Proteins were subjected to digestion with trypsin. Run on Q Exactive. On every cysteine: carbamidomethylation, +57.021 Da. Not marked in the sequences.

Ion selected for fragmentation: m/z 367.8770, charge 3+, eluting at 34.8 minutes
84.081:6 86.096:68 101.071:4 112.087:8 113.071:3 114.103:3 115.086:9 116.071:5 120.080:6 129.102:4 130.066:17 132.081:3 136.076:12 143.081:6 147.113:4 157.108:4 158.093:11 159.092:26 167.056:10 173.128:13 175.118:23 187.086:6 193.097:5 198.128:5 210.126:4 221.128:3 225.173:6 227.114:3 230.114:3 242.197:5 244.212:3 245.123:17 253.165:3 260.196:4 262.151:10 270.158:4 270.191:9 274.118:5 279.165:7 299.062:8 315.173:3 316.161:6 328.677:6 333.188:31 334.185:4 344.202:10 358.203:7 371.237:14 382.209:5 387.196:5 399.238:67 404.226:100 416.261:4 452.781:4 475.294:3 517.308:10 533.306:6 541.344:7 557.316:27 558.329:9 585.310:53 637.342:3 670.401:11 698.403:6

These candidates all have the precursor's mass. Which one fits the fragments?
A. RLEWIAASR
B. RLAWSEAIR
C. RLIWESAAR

A.

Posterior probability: 99%
Explained peaks: 175.118 -> y1; 262.151 -> y2; 333.188 -> y3; 404.226 -> y4; 517.308 -> y5; 270.191 -> b2; 399.238 -> b3; 585.310 -> b4; 698.403 -> b5; 157.108 -> y1-H2O; 158.093 -> y1-NH3; 245.123 -> y2-NH3; 315.173 -> y3-H2O; 316.161 -> y3-NH3; 387.196 -> y4-NH3; 253.165 -> b2-NH3; 382.209 -> b3-NH3; 242.197 -> a2; 371.237 -> a3; 557.316 -> a4; 670.401 -> a5; 115.086 -> AA-CO internal; 143.081 -> AA internal; 230.114 -> AAS internal; 86.096 -> immonium L/I; 112.087 -> immonium R-NH3; 159.092 -> immonium W